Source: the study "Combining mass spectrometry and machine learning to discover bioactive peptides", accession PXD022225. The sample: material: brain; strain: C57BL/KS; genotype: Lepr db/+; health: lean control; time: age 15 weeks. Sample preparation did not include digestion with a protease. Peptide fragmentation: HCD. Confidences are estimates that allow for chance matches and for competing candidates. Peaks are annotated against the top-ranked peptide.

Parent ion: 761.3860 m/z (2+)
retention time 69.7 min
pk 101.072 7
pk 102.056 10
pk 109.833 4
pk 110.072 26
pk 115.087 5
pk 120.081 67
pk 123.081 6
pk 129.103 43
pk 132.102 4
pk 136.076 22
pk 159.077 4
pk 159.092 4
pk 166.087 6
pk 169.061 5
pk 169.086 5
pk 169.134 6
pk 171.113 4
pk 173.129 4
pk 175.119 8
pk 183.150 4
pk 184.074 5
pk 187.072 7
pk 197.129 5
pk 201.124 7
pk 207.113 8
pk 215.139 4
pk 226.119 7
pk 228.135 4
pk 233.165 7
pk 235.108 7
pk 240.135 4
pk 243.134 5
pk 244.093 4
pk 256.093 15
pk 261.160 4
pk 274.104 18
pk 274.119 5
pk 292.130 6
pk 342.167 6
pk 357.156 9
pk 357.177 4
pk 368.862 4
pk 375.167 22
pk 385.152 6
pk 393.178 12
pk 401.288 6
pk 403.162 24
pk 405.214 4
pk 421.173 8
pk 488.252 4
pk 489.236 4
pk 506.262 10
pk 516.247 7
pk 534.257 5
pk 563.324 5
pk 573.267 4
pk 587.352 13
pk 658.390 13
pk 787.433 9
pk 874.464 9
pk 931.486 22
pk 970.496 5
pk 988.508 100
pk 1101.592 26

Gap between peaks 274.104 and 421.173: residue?
The peaks are 147.069 apart, matching phenylalanine (F) with residue mass 147.068.

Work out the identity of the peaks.
132.102	y1
401.288	y3
587.352	y5
658.390	y6
787.433	y7
874.464	y8
931.486	y9
988.508	y10
1101.592	y11
187.072	b2
274.104	b3
421.173	b4
534.257	b5
970.496	y10-H2O
169.061	b2-H2O
256.093	b3-H2O
403.162	b4-H2O
516.247	b5-H2O
573.267	b6-H2O
102.056	a1
159.077	a2
393.178	a4
506.262	a5
171.113	internal-LG
207.113	internal-SF-CO
228.135	internal-LGG
233.165	internal-FL-CO
235.108	internal-SF
261.160	internal-FL
274.119	internal-GSF-H2O
292.130	internal-GSF
405.214	internal-GSFL
120.081	Imm-F

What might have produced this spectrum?
EGSFLGGSEAGERLL
Conf.: 0.99

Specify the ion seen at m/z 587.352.
m/z 587.352, ion y5, the last 5 residues (GERLL), charge 1+.

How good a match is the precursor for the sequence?
Error in ppm: +6.8 (calculated m/z 761.3808).

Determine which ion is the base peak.
It is y10 at m/z 988.508: the last 10 residues (GGSEAGERLL), charge 1+.